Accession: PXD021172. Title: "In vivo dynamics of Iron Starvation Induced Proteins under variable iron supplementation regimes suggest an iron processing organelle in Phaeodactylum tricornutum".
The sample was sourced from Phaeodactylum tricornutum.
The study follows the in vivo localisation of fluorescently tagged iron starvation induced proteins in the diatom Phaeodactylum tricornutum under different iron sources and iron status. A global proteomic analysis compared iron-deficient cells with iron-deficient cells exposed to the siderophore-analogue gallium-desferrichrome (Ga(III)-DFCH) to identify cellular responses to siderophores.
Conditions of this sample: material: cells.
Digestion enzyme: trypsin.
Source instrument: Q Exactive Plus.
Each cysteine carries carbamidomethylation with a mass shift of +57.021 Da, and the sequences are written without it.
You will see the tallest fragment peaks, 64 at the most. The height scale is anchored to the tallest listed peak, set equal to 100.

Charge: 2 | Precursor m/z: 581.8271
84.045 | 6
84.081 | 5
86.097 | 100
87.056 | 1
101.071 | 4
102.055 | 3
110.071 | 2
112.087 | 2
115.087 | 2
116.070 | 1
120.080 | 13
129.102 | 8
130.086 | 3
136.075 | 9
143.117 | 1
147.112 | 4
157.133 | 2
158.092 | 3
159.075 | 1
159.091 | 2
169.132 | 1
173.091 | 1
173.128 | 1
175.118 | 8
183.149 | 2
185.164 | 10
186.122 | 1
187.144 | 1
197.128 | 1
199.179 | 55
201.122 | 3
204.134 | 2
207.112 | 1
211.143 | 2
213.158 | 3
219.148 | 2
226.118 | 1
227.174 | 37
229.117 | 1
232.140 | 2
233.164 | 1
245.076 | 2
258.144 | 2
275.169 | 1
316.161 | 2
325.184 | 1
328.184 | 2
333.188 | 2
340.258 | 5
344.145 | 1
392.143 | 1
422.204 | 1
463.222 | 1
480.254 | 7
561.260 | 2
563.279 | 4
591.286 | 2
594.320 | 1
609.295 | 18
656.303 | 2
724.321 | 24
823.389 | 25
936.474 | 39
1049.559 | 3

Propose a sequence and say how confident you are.
- IIIVDEFTGR [almost certain]

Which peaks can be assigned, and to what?
175.12 = y1 | 232.14 = y2 | 333.19 = y3 | 480.25 = y4 | 609.30 = y5 | 724.32 = y6 | 823.39 = y7 | 936.47 = y8 | 1049.56 = y9 | 227.17 = b2 | 340.26 = b3 | 158.09 = y1-NH3 | 316.16 = y3-NH3 | 591.29 = y5-H2O | 199.18 = a2 | 159.08 = internal TG | 185.16 = internal IV-CO | 213.16 = internal IV | 245.08 = internal DE | 328.18 = internal IVD | 344.15 = internal VDE | 392.14 = internal DEF | 84.05 = imm(E-H2O) | 86.10 = imm(L/I) | 102.06 = imm(E) | 112.09 = imm(R-NH3) | 120.08 = imm(F)

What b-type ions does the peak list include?
b2 and b3.

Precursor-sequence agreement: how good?
Expected m/z 581.8270; deviation +0.2 ppm.

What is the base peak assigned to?
That's imm(L/I) at m/z 86.097, in other words the immonium ion of leucine or isoleucine.

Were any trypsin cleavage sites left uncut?
No missed sites.